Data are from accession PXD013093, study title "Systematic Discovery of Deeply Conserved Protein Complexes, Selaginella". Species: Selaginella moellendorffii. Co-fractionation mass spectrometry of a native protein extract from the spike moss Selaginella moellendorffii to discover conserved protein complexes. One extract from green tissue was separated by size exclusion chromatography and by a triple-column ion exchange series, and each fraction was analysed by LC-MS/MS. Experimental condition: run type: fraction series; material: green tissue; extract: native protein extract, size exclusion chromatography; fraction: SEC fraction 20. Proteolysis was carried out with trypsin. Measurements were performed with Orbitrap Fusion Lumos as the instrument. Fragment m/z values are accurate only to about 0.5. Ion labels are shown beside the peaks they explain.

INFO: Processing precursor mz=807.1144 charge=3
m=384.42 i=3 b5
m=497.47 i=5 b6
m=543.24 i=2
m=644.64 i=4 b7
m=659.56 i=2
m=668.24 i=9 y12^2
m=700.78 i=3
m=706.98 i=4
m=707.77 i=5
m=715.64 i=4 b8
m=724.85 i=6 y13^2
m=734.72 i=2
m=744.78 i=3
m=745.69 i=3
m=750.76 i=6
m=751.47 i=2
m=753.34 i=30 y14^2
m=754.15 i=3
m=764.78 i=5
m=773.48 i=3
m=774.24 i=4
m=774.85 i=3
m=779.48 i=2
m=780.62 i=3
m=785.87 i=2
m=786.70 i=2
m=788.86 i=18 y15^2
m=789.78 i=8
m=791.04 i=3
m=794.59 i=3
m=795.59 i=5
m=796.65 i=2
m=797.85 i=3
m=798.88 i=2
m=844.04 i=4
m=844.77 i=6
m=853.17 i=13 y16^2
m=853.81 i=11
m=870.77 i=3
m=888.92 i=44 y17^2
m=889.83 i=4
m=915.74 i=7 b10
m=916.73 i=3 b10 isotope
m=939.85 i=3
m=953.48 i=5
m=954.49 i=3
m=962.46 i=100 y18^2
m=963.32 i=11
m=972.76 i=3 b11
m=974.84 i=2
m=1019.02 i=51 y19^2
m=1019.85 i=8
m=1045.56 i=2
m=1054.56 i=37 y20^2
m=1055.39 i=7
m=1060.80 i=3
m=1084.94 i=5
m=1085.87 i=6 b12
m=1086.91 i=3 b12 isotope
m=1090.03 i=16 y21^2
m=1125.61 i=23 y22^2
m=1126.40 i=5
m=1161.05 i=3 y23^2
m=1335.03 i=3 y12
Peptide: VAAAAIFAEAGLPDVLNHVAVDKK, probability 0.99
PTMs: none
Elemental formula: C110H179N29O32
Calculated monoisotopic mass: 2418.3271 Da
Precursor mass error: -2.4 ppm
Share of listed intensity explained: 70%
Backbone bonds with an ion: 12 of 23
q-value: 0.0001
Precursor neutral mass: 2418.321 Da